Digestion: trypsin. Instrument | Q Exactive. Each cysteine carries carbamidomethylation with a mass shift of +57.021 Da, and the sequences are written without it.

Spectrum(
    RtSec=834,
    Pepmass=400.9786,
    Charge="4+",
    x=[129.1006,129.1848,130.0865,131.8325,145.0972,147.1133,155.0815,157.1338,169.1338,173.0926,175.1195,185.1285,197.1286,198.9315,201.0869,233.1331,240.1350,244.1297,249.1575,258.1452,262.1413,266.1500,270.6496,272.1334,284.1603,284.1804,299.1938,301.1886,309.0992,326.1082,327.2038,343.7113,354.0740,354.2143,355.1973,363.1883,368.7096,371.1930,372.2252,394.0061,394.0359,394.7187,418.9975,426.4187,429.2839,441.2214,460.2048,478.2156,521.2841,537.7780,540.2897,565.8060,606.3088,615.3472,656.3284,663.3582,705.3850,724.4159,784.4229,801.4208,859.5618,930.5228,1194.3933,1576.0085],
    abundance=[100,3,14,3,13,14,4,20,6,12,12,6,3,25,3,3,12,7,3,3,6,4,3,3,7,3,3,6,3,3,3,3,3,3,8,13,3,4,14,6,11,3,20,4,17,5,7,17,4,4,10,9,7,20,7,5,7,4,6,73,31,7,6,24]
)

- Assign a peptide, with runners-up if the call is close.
  #1 KTAAVAEKPVKDTDK (very high, 99%)

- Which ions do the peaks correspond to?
  147.1133 is y1+; 262.1413 is y2+; 363.1883 is y3+; 478.2156 is y4+; 606.3088 is y5+; 705.3850 is y6+; 930.5228 is y8+; 565.8060 is y10++; 615.3472 is y11++; 301.1886 is b3+; 372.2252 is b4+; 130.0865 is y1-NH3+; 244.1297 is y2-H2O+; 173.0926 is y3-H2O++; 460.2048 is y4-H2O+; 784.4229 is y7-H2O+; 521.2841 is y9-H2O++; 284.1603 is b3-NH3+; 354.2143 is b4-H2O+; 355.1973 is b4-NH3+; 371.1930 is internal AVAE; 656.3284 is internal PVKDTD